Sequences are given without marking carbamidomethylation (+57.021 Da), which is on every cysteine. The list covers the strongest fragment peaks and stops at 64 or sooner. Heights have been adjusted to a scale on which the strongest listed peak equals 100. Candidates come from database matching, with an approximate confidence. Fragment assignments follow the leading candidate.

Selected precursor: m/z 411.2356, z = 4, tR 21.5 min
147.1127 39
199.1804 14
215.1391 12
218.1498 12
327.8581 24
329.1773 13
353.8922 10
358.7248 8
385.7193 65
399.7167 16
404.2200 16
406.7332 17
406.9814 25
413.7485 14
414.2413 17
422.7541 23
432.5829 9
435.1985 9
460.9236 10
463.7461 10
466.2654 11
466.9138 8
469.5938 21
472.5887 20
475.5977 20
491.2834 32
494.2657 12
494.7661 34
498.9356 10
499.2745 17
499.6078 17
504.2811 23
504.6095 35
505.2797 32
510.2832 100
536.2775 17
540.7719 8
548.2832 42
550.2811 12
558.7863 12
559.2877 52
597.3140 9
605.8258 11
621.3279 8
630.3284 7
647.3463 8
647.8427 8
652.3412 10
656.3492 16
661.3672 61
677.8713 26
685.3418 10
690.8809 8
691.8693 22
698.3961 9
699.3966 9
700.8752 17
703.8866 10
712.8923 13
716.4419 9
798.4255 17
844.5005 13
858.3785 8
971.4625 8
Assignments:
510.28  y12+++
661.37  b5
548.28  LRYD internal
147.11  y1
491.28  y8++
406.98  p-NH3++++
327.86  y8+++
422.75  y7++
472.59  y11+++
475.60  b11+++
499.61  b12+++ iso1
406.73  p-H2O++++
798.43  b6
414.24  y7-NH3++
499.27  b12+++
404.22  b9+++
399.72  b6++
413.75  y7-H2O++
199.18  a2
712.89  b11++
844.50  y7
215.14  LT internal
218.15  y2
550.28  HQQR internal
605.83  b9++
463.75  b7++
703.89  b11-H2O++
435.20  RYD internal
597.31  b9-NH3++
716.44  y6
358.72  y6++
621.33  y10-H2O++
630.33  y10++
Candidates:
* LLRYDHQQRLTAK 0.99
Calculated mass: 1640.9111 Da; Error: +1.4 ppm; Matched intensity: 55%

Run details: Species listed for the study: Homo sapiens and Mus musculus. Experimental condition: genotype: JMJD5 catalytically dead mutant. Proteolysis: trypsin. Mass spectrometer Orbitrap Fusion Lumos, fragmentation HCD.